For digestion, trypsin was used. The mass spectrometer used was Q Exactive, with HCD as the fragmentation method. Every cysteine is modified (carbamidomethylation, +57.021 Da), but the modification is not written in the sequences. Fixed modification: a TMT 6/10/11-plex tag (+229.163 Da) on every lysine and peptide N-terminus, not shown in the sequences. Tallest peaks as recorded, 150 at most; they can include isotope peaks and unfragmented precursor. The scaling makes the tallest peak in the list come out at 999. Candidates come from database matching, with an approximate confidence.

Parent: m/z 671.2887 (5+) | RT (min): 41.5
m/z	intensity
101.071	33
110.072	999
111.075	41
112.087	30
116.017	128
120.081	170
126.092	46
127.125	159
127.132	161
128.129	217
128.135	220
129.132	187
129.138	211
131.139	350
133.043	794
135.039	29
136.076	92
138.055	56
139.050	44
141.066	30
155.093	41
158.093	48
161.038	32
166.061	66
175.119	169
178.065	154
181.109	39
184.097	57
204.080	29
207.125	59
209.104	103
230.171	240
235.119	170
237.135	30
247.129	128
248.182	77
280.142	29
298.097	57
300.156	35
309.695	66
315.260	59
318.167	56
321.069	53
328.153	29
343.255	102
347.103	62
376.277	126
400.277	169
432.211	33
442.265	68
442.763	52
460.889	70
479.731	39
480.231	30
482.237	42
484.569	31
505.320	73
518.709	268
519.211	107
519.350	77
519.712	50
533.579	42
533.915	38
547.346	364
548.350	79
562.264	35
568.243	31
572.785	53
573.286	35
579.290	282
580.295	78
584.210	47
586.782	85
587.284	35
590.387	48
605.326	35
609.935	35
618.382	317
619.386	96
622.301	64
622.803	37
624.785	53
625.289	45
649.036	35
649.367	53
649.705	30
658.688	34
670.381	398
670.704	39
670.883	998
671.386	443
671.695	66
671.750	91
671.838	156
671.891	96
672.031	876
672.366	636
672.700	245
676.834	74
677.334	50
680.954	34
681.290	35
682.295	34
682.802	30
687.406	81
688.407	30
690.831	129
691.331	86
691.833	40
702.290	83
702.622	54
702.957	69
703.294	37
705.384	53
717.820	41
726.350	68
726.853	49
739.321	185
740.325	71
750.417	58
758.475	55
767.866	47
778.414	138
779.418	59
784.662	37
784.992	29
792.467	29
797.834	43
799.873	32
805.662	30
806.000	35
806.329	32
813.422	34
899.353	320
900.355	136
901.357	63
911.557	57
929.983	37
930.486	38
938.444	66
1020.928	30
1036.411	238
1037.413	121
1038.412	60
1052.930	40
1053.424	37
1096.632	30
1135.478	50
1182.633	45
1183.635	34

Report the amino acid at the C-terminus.
R (arginine).

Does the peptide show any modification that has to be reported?
Yes, the peptide bears oxidation on M12.

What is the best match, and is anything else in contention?
IGFACCPHAHAM[Oxidation]CCADLVHCCPSGYR
Assignment confidence: 0.99

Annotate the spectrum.
175.119 is y1 | 482.237 is y4 | 579.290 is y5 | 739.321 is y6 | 899.353 is y7 | 1036.411 is y8 | 518.709 is y8++ | 1135.478 is y9 | 568.243 is y9++ | 624.785 is y10++ | 717.820 is y12++ | 797.834 is y13++ | 805.662 is y20+++ | 343.255 is b1 | 400.277 is b2 | 547.346 is b3 | 618.382 is b4 | 778.414 is b5 | 938.444 is b6 | 586.782 is b8++ | 622.301 is b9++ | 690.831 is b10++ | 460.889 is b10+++ | 726.350 is b11++ | 484.569 is b11+++ | 799.873 is b12++ | 533.579 is b12+++ | 1052.930 is b16++ | 702.290 is b16+++ | 158.093 is y1-NH3 | 562.264 is y5-NH3 | 315.260 is a1 | 519.350 is a3 | 590.387 is a4 | 750.417 is a5 | 181.109 is int(HA-CO) | 207.125 is int(PH-CO) | 209.104 is int(HA) | 235.119 is int(PH) | 237.135 is int(VH) | 280.142 is int(AHA) | 298.097 is int(HC) | 300.156 is int(ADL) | 321.069 is int(CC) | 347.103 is int(CAD) | 110.072 is imm(H) | 112.087 is imm(R-NH3) | 120.081 is imm(F) | 133.043 is imm(C(cam)) | 136.076 is imm(Y) | 230.171 is whole tag | 127.125 is reporter | 127.132 is reporter | 128.129 is reporter | 128.135 is reporter | 129.132 is reporter | 129.138 is reporter | 131.139 is reporter | 111.075 is imm(H) isotope | 519.211 is y8++ isotope | 519.712 is y8++ 2nd isotope | 533.915 is b12+++ isotope | 548.350 is b3 isotope | 580.295 is y5 isotope | 587.284 is b8++ isotope | 619.386 is b4 isotope | 622.803 is b9++ isotope | 625.289 is y10++ isotope | 691.331 is b10++ isotope | 691.833 is b10++ 2nd isotope | 702.622 is b16+++ isotope | 702.957 is b16+++ 2nd isotope | 703.294 is b16+++ 3rd isotope | 726.853 is b11++ isotope | 740.325 is y6 isotope | 779.418 is b5 isotope | 806.000 is y20+++ isotope | 806.329 is y20+++ 2nd isotope | 900.355 is y7 isotope | 901.357 is y7 2nd isotope | 1037.413 is y8 isotope | 1038.412 is y8 2nd isotope | 1053.424 is b16++ isotope

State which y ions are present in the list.
y1, y4, y5, y6, y7, y8, y9, y10, y12, y13 and y20.

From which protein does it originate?
Progranulin (LOC109196647, A0A669BEC1), residues 41 to 66.

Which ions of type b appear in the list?
b1, b2, b3, b4, b5, b6, b8, b9, b10, b11, b12 and b16.